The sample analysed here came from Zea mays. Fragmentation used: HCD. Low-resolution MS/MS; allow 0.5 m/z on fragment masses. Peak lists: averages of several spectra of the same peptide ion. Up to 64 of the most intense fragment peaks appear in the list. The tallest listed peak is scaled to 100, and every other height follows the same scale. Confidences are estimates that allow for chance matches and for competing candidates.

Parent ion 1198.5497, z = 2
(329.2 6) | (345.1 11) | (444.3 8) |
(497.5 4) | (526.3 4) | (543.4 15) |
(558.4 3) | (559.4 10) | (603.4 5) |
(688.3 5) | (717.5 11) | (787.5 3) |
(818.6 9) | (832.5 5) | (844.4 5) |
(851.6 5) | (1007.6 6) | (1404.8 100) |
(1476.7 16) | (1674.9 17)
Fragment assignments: y5 (543.4) | y7 (717.5) | y8 (818.6) | y14 (1404.8) | y18 (1674.9) | b3 (345.1) | b4 (444.3) | b5 (559.4) | y5-NH3 (526.3) | b8-H2O (832.5)
Best match: TENVDYGAAAPGEDGMTSSPSLVK
How sure: 90%
Modified residues: none
Formula: C100H158N26O40S
Calculated mass: 2395.0849 Da
Backbone bonds with an ion: 8 of 23
Stretches of unproven order: T1-N3, G7-A10, P11-M16, P20-K24